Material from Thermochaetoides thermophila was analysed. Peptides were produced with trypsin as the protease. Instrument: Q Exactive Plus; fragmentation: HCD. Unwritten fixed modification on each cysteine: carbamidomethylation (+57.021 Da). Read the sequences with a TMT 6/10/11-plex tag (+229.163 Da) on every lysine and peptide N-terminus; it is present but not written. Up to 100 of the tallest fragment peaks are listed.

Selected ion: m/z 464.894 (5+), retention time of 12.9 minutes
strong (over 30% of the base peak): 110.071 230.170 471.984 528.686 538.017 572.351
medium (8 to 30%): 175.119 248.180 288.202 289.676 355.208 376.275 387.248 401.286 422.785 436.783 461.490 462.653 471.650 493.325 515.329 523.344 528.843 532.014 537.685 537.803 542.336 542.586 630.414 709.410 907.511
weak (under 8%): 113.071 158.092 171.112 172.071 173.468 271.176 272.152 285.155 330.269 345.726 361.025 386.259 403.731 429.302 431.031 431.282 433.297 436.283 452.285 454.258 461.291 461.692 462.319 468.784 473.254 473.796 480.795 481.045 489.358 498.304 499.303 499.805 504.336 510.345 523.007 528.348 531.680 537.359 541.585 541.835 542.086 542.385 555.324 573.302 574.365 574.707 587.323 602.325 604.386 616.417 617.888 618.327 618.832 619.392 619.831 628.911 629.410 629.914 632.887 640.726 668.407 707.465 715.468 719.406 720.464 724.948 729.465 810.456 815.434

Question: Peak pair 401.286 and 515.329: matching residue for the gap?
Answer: The interval measures 114.043 and matches asparagine (N), residue mass 114.043.

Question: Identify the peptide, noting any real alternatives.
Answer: EKGVLAKPTHGNIIR
ID confidence: 99%

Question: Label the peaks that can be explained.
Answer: 110.071 is immonium H, 158.092 is y1-NH3, 172.071 is internal-GN, 175.119 is y1, 230.170 is whole tag, 271.176 is y2-NH3, 285.155 is internal-GNI, 288.202 is y2, 355.208 is y6^2, 387.248 is b3^2, 401.286 is y3, 429.302 is internal-AK, 436.783 is b4^2, 454.258 is y8^2, 461.291 is precursor-H2O^5, 461.490 is precursor-NH3^5, 461.692 is precursor-NH3^5 isotope, 471.984 is b7^3, 493.325 is b5^2, 498.304 is y4-NH3, 504.336 is b8^3, 515.329 is y4, 528.843 is b6^2, 538.017 is b9^3, 542.385 is internal-LAK, 555.324 is y5-NH3, 572.351 is y5, 632.887 is y9^2, 640.726 is b12^3, 668.407 is y10^2, 707.465 is b7^2, 709.410 is y6, 724.948 is y11^2, 810.456 is y7, 907.511 is y8

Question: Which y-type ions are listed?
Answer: y1, y2, y3, y4, y5, y6, y7, y8, y9, y10 and y11.

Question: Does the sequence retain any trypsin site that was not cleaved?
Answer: 1 skipped, after K2.

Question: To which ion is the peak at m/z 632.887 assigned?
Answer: m/z 632.887, ion y9^2, the last 9 residues (KPTHGNIIR), charge 2+.